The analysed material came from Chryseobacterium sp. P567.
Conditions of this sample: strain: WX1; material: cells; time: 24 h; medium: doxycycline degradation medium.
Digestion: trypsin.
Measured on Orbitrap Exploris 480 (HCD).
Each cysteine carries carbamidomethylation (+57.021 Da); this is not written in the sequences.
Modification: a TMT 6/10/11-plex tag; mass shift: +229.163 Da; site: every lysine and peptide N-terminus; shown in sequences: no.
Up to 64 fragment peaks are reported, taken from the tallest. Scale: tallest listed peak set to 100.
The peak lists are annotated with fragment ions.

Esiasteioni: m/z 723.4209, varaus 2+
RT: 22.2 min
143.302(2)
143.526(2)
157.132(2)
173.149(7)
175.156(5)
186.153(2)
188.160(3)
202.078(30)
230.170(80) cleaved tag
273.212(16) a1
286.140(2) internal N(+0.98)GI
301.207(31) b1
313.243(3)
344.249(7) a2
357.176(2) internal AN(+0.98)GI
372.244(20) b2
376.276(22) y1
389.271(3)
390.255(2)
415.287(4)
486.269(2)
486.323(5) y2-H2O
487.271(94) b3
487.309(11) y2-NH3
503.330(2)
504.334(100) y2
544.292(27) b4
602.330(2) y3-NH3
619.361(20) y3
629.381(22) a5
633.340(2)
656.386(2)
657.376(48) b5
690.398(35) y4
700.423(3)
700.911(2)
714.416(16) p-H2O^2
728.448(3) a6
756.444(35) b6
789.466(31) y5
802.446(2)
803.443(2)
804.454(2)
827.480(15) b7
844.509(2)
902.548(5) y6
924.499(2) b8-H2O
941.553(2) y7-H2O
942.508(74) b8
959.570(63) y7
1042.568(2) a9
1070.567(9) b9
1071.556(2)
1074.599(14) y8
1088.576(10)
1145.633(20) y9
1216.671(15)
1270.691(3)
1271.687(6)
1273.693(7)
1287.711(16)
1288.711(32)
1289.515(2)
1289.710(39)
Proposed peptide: AAN(+0.98)GIVADQK 99%
Modified residues: deamidation on N3 | Precursor mass error: -1.3 ppm | Backbone bonds with an ion: 9 of 9 | Protein: Dipeptidyl-peptidase (EU348_18435, A0A411DRR5) | Position in protein: 512-521 | Residues whose order the peaks leave open: none